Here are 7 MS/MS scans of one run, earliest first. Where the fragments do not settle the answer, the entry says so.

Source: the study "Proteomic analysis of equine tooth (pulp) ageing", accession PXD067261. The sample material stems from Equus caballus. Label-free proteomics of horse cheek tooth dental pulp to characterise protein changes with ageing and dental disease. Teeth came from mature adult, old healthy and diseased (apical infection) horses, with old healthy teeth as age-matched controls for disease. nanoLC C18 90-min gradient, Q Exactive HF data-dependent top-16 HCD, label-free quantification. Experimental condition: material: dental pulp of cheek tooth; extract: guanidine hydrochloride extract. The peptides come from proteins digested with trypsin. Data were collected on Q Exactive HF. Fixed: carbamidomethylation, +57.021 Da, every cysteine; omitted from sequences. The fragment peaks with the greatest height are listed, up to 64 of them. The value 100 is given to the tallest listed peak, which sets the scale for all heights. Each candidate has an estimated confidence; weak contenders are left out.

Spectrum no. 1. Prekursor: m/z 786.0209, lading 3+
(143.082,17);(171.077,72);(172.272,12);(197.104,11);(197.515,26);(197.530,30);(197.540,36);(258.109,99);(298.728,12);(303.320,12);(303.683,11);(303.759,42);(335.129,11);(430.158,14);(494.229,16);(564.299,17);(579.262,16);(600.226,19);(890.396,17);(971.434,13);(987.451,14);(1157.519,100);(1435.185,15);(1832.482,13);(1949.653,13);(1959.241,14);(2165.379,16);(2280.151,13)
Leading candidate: RACTSPPCVQSPAGPGDQCPGR at M+1
ID confidence: 60%
Matched peaks:
y17(2+) 890.396
b10 1157.519
b10(2+) 579.262

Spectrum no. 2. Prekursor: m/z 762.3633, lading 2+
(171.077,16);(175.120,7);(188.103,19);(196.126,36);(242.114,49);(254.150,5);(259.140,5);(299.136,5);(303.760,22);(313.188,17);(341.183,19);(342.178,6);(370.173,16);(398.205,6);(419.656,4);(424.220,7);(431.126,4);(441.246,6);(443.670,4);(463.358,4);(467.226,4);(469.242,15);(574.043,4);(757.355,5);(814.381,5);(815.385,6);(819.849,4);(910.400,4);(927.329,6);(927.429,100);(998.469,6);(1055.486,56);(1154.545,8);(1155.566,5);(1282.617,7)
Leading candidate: GAP[Oxidation]GAVGAP[Oxidation]GPAGANGDR
ID confidence: 70%
Matched peaks:
y1 175.120
y8 757.355
y9 814.381
y10 927.429
y11 998.469
y12 1055.486
y15 1282.617
b3 242.114
b4 299.136
b5 370.173
b6 469.242
y10-NH3 910.400
a5 342.178
a6 441.246
internal P[Oxidation]G 171.077
internal P[Oxidation]GAV 341.183
internal P[Oxidation]GAVG 398.205
internal P[Oxidation]GPAGA 467.226

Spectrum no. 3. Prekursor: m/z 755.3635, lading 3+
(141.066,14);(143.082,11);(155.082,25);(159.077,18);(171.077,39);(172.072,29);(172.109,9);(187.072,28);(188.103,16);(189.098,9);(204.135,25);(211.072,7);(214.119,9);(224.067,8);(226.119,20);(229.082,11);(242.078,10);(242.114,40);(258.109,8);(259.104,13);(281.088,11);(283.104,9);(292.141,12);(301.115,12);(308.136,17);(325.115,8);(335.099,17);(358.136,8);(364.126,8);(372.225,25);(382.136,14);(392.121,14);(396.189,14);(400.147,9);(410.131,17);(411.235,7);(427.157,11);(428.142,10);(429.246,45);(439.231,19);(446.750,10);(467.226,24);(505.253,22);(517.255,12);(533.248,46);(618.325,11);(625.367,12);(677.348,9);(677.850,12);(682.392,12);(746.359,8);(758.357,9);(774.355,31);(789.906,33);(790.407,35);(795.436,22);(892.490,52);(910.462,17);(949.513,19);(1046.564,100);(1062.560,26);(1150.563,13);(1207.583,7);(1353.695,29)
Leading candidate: GENGSP[Oxidation]GAPGAP[Oxidation]GHPGPP[Oxidation]GPVGPAGK
ID confidence: 55%
Close rivals: GENGSP[Oxidation]GAPGAPGHP[Oxidation]GPP[Oxidation]GPVGPAGK - 15%
Same sequence; the site is what is uncertain.
Matched peaks for the leading candidate:
y2 204.135
y4 372.225
y5 429.246
y7 625.367
y8 682.392
y9 795.436
y10 892.490
y10(2+) 446.750
y11 949.513
y12 1046.564
y15 1353.695
y15(2+) 677.348
y18(2+) 789.906
y21(2+) 910.462
b2 187.072
b3 301.115
b4 358.136
b3-H2O 283.104
b5-H2O 427.157
b5-NH3 428.142
a2 159.077
internal P[Oxidation]G-CO 143.082
internal PG 155.082
internal P[Oxidation]G 171.077
internal NG 172.072
internal GAP 226.119
internal P[Oxidation]GA 242.114
internal GSP[Oxidation] 258.109
internal NGS 259.104
internal GHP 292.141
internal P[Oxidation]GH 308.136
internal P[Oxidation]GAPG 396.189
internal P[Oxidation]GAPGA 467.226
internal PGAP[Oxidation]GH 533.248
y15(2+)+i 677.850
y18(2+)+i 790.407

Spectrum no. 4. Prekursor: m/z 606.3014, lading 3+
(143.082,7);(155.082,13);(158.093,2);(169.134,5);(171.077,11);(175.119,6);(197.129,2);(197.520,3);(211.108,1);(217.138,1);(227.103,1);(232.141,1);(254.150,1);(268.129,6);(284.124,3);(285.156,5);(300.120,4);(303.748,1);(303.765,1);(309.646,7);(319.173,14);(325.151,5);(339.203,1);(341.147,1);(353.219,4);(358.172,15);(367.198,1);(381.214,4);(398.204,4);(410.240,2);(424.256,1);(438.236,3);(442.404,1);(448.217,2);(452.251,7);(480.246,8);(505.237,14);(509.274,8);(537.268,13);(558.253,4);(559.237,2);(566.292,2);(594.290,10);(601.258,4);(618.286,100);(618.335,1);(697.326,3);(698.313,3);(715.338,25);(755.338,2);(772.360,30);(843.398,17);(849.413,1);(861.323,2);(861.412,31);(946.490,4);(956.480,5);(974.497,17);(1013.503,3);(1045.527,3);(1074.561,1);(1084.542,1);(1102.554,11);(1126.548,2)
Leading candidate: GPP[Oxidation]GP[Oxidation]VGPP[Oxidation]GLAGPP[Oxidation]GESGR
ID confidence: 40%
Close rivals: GP[Oxidation]P[Oxidation]GPVGPP[Oxidation]GLAGPP[Oxidation]GESGR - 30%
Same sequence; the site is what is uncertain.
Matched peaks for the leading candidate:
y1 175.119
y2 232.141
y3 319.173
y4 448.217
y5 505.237
y6 618.286
y6(2+) 309.646
y7 715.338
y7(2+) 358.172
y8 772.360
y9 843.398
y10 956.480
y11 1013.503
y12 1126.548
b2 155.082
b3 268.129
b4 325.151
b6 537.268
b7 594.290
b10 861.412
b11 974.497
b12 1045.527
b13 1102.554
y1-NH3 158.093
y6-NH3 601.258
y7-H2O 697.326
y7-NH3 698.313
y8-NH3 755.338
b13-H2O 1084.542
a6 509.274
a7 566.292
a13 1074.561
internal P[Oxidation]G-CO 143.082
internal P[Oxidation]G 171.077
internal PP[Oxidation] 211.108
internal VGP 254.150
internal P[Oxidation]GP[Oxidation] 284.124
internal P[Oxidation]GE 300.120
internal LAGP 339.203
internal P[Oxidation]VGP 367.198
internal PP[Oxidation]GL 381.214
internal PP[Oxidation]GLA 452.251
internal PP[Oxidation]GP[Oxidation]V 480.246

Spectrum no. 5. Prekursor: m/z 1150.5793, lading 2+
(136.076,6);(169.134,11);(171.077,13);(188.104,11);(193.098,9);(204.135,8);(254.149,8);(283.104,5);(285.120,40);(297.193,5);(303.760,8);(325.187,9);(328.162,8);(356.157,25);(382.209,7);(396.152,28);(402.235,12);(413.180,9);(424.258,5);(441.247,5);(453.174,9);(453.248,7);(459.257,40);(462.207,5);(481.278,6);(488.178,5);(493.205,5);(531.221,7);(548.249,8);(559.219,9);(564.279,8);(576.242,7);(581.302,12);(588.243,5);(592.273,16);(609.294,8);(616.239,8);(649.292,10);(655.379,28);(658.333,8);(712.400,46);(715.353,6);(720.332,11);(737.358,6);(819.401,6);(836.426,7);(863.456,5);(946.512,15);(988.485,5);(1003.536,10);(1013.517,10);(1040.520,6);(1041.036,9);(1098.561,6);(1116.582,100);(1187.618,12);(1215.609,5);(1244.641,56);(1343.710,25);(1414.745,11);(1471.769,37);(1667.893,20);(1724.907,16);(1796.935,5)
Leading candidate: GYP[Oxidation]GNAGPVGAVGAP[Oxidation]GPHGPVGPTGK
ID confidence: 70%
Matched peaks:
y2 204.135
y4 402.235
y5 459.257
y7 655.379
y8 712.400
y10 946.512
y11 1003.536
y12 1116.582
y13 1187.618
y14 1244.641
y15 1343.710
y16 1414.745
y17 1471.769
y19 1667.893
y20 1724.907
b6 576.242
y5-H2O 441.247
y12-H2O 1098.561
b5-NH3 488.178
b6-NH3 559.219
b7-NH3 616.239
a2 193.098
a6 548.249
internal P[Oxidation]G 171.077
internal GPV 254.149
internal P[Oxidation]GN 285.120
internal AGPV 325.187
internal P[Oxidation]GNA 356.157
internal P[Oxidation]GNAG 413.180
internal PVGAV 424.258
internal P[Oxidation]GPHG 462.207
internal PVGAVG 481.278
Y immonium 136.076

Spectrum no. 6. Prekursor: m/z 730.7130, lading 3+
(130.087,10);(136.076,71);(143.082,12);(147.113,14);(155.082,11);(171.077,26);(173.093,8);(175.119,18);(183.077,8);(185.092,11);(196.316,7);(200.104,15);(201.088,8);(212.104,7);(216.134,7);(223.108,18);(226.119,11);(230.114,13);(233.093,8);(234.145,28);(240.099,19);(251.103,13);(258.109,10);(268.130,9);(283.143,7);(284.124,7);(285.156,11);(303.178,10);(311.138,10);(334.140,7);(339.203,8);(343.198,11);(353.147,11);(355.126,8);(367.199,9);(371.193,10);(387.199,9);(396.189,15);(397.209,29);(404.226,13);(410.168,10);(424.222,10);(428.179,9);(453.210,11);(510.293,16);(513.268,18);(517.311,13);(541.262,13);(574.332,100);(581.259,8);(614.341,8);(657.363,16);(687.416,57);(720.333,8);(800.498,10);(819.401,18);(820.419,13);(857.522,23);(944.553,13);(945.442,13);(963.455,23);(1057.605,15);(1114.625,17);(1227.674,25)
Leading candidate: GSP[Oxidation]GPQGPP[Oxidation]GVP[Oxidation]GP[Oxidation]SGLIGITGAR
ID confidence: 40%
Close rivals: GSP[Oxidation]GP[Oxidation]QGPPGVP[Oxidation]GP[Oxidation]SGLIGITGAR - 30%
Same sequence; the site is what is uncertain.
Matched peaks for the leading candidate:
y1 175.119
y3 303.178
y4 404.226
y5 517.311
y6 574.332
y7 687.416
y8 800.498
y9 857.522
y10 944.553
y11 1057.605
y12 1114.625
y13 1227.674
y13(2+) 614.341
b3 258.109
b11 963.455
y4-NH3 387.199
b3-H2O 240.099
b11-H2O 945.442
a3 230.114
internal P[Oxidation]G-CO 143.082
internal GP 155.082
internal P[Oxidation]G 171.077
internal SP[Oxidation]-CO 173.093
internal SP[Oxidation]-H2O 183.077
internal SP[Oxidation] 201.088
internal PQ 226.119
internal P[Oxidation]GP 268.130
internal GPQ 283.143
internal P[Oxidation]GP[Oxidation] 284.124
internal ITGA 343.198
internal PP[Oxidation]GV 367.199
internal P[Oxidation]SGL 371.193
internal P[Oxidation]GPQ 396.189
internal P[Oxidation]GP[Oxidation]SG 428.179
internal P[Oxidation]GPQG 453.210
internal P[Oxidation]GP[Oxidation]SGL 541.262

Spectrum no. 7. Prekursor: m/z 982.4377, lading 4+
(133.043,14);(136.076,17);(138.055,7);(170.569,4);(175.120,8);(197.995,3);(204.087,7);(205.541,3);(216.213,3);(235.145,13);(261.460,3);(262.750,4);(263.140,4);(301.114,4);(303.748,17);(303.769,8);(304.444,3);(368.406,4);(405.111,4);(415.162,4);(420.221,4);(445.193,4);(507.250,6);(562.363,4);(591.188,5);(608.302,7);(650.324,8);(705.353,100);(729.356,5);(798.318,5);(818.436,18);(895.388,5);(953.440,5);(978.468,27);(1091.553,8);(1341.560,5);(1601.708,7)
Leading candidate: VYDESIQLDHEGTNPCSVNNGECSQLCLPTSGSTR at M+2
ID confidence: 80%
Close rivals: VYDESIQLDHEGTNPCSVNN[Deamidated]GECSQLCLPTSGSTR at M+1 - 5%
The extra dalton could be deamidation or an isotope peak.
Matched peaks for the leading candidate:
y1 175.120
y4 420.221
y5 507.250
y6 608.302
y7 705.353
y8 818.436
y9 978.468
y10 1091.553
b2 263.140
b14 1601.708
a2 235.145
internal NGE 301.114
internal DESI 445.193
C(cam) immonium 133.043
Y immonium 136.076